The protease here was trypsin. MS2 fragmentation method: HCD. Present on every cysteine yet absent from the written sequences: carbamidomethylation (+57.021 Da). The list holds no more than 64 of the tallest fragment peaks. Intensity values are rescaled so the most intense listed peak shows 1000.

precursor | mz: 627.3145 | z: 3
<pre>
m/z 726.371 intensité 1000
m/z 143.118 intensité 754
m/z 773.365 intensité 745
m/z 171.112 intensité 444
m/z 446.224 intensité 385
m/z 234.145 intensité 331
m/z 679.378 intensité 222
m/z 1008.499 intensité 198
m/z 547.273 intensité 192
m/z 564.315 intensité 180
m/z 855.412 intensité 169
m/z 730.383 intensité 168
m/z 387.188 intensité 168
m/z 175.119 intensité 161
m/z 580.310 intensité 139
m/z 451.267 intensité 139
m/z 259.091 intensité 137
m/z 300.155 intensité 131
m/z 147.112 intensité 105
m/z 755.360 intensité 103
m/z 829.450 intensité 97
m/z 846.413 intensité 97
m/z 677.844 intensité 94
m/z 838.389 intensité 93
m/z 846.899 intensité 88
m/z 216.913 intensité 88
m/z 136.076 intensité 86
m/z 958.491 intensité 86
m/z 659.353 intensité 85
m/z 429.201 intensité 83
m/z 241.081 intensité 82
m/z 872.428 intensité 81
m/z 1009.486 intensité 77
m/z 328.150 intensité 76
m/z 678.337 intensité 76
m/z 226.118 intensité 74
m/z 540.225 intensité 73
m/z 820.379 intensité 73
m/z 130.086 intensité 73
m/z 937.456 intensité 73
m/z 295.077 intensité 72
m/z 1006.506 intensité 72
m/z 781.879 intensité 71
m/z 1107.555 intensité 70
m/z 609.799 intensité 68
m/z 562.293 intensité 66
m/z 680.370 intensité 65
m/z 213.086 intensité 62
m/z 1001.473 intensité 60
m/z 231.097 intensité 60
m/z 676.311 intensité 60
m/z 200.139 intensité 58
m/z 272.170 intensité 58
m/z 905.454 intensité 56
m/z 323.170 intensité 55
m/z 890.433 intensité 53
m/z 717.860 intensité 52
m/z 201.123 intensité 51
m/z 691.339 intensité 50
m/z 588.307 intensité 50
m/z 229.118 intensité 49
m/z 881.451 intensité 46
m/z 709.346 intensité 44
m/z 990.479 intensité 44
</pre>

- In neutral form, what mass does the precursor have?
  1878.922 Da, where the mass equals 3 times (m/z − 1.00728).

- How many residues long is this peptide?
  Peptide length = 17 residues.

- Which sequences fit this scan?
  #1 AVEEPPQKEVPETPDSK | 99%

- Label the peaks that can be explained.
  130.086 (y1-17), 143.118 (a2), 147.112 (y1), 171.112 (b2), 201.123 (int VE-28), 213.086 (int PD), 226.118 (int PQ), 229.118 (int VE), 231.097 (int ET), 234.145 (y2), 241.081 (int EE-18), 259.091 (int EE), 300.155 (b3), 323.170 (int PPQ), 328.150 (int PET), 387.188 (y7^2+), 429.201 (b4), 446.224 (y4), 451.267 (int PPQK), 540.225 (int PETPD), 547.273 (y5), 580.310 (int PPQKE), 676.311 (y6), 677.844 (y12^2+), 679.378 (int PPQKEV), 709.346 (b13-17^2+), 717.860 (b13^2+), 726.371 (y13^2+), 755.360 (y7-18), 773.365 (y7), 781.879 (y14-18^2+), 846.413 (y15-18^2+), 846.899 (y15-17^2+), 855.412 (y15^2+), 872.428 (y8), 990.479 (b9-18), 1001.473 (y9), 1008.499 (b9), 1107.555 (b10)